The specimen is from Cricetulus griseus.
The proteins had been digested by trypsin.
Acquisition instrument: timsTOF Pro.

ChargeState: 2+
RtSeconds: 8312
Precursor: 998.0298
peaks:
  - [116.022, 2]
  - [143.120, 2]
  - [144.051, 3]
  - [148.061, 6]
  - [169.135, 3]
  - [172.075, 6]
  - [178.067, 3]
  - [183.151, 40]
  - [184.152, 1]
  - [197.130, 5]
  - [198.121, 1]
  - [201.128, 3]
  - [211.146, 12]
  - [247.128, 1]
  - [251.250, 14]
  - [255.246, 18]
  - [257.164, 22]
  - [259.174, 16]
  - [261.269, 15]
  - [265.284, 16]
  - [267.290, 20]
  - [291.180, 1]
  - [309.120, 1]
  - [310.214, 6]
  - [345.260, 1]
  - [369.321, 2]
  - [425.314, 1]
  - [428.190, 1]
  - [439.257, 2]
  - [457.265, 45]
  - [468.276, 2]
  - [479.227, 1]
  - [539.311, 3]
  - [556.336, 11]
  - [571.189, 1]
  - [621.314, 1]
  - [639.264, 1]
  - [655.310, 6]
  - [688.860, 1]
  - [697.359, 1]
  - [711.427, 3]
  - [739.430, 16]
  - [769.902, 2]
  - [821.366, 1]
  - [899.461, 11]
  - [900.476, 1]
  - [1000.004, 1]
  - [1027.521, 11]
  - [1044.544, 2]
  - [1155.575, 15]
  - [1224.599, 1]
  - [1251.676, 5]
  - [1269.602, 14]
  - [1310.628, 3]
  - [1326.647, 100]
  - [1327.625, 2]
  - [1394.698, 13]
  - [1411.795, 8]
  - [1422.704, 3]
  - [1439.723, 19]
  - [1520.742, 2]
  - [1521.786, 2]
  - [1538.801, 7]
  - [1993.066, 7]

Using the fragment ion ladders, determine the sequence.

The precursor ion at m/z 998.0298 carries charge 2+, so its neutral mass is 1994.045 Da.

y ions: C-terminus first, starting mass water plus a proton (19.018):
y1 148.061: +129.043 = E
y2 247.128: +99.067 = V
y4 457.265: +210.137 = a gap consistent with L/I + P
y5 556.336: +99.071 = V
Whole peptide (MH+) minus the last y ion: 1438.72 = a stretch that the mass alone does not identify

From a start of one proton (1.007), the b ions read from the N-terminal end:
b1 468.276: +467.269 = Y with the terminal +304.21
b2 539.311: +71.035 = A
b4 739.430: +200.119 = a gap consistent with L/I + S, or T + V
b5 899.461: +160.031 = C(+57.02)
b6 1027.521: +128.060 = Q
b7 1155.575: +128.054 = Q
b8 1269.602: +114.027 = N
b10 1439.723: +170.121 = a gap consistent with A + V, or G + L/I
b11 1538.801: +99.078 = V

These steps get as far as (+304.21)-YA(200.119 Da)C(+57.02)QQN(170.121 Da)V(210.137 Da)VE, leaving the gaps open.

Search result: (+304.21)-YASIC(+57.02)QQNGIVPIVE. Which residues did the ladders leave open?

The gap of 200.119 is SI, calculated 200.116.
The gap of 170.121 is GI, calculated 170.106.
The gap of 210.137 is PI, calculated 210.137.
Whole peptide: calculated 1994.047 Da, measured 1994.045.

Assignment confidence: fairly high, 85%
Close rivals: (+304.21)-YASIC(+57.02)QQNGLVPIVE - very low, 15%
Interpreted peaks for the first candidate:
ion	m/z
y1	148.061
internal VP-CO	169.135
internal PI-CO	183.151
internal PI-CO iso1	184.152
internal VP	197.130
internal PI	211.146
y2	247.128
internal IVP	310.214
internal QQNG	428.190
y4-H2O	439.257
y4	457.265
b1	468.276
b2	539.311
y5	556.336
b4	739.430
b5	899.461
b6	1027.521
b7	1155.575
b8	1269.602
b9	1326.647
b10-NH3	1422.704
b10	1439.723
b11-NH3	1521.786
b11	1538.801